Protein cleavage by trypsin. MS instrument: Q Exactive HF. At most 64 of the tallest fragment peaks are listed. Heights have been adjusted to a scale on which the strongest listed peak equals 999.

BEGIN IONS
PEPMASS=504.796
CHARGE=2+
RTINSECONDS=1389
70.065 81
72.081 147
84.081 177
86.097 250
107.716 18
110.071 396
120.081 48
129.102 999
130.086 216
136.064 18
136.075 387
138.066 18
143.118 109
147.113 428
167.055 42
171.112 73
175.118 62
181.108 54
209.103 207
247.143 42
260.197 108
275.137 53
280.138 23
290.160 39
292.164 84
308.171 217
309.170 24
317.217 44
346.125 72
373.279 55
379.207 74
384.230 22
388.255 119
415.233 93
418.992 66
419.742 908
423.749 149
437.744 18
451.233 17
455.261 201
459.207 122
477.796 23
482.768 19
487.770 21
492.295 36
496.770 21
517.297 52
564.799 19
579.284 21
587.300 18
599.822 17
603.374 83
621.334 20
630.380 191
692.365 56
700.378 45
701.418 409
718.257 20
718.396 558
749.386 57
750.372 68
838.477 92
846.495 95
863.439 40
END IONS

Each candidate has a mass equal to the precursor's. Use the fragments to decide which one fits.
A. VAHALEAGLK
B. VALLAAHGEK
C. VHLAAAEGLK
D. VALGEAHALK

It's A: VAHALEAGLK. Count of matched b and y ions: 17 for A, 5 for B, 8 for C and 7 for D.

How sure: 99%
Ions assigned: 147.113 (y1), 260.197 (y2), 317.217 (y3), 388.255 (y4), 517.297 (y5), 630.380 (y6), 701.418 (y7), 838.477 (y8), 419.742 (y8(2+)), 455.261 (y9(2+)), 171.112 (b2), 308.171 (b3), 379.207 (b4), 492.295 (b5), 621.334 (b6), 692.365 (b7), 749.386 (b8), 129.102 (y1-H2O), 130.086 (y1-NH3), 290.160 (b3-H2O), 143.118 (a2), 181.108 (int(AH-CO)), 209.103 (int(AH)), 280.138 (int(AHA)), 72.081 (immonium V), 84.081 (immonium K-NH3), 86.097 (immonium L/I), 110.071 (immonium H)
Likely interfering peptide: YKDTELIK (2+, m/z 505.28): 292.164 (b2), 373.279 (y3), 603.374 (y5), 718.396 (y6), 846.495 (y7)